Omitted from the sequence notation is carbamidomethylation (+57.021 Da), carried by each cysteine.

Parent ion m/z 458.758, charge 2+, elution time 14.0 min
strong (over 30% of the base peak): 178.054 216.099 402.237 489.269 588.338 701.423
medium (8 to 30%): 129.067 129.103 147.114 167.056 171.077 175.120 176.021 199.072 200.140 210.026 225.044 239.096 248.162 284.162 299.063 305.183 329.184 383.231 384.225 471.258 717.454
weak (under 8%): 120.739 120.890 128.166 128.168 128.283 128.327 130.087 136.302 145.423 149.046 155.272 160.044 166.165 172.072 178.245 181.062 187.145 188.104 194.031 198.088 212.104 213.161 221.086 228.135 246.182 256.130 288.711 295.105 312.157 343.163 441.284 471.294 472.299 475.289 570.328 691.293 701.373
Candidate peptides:
1) TNIVSPGTK, almost certain
Monoisotopic mass: 915.5025 Da
Bond coverage: 7 of 8
From protein: Transcription elongation factor GreA (greA, Q1PYP5)
Position in protein: 665-673
Identified fragments: 402.237 is y4, 216.099 is b2, 489.269 is y5, 588.338 is y6, 701.423 is y7, 284.162 is int. VSP, 129.103 is y1-H2O, 147.114 is y1, 471.258 is y5-H2O, 200.140 is int. NI-CO, 199.072 is b2-NH3, 248.162 is y2, 305.183 is y3, 384.225 is y4-H2O, 329.184 is b3, 188.104 is a2, 256.130 is int. PGT, 130.087 is y1-NH3, 343.163 is int. SPGT, 312.157 is b3-NH3, 198.088 is b2-H2O, 570.328 is y6-H2O, 213.161 is int. IV, 228.135 is int. NI

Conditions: The sample is from Candidatus Kuenenia stuttgartensis. Sample details: run type: fraction series; strain: CSTR1; material: cell extract; extract: size exclusion fraction F3 (0.5 mL); fraction: F3. The proteins underwent trypsin digestion. Instrument = Orbitrap Fusion; fragmentation = HCD.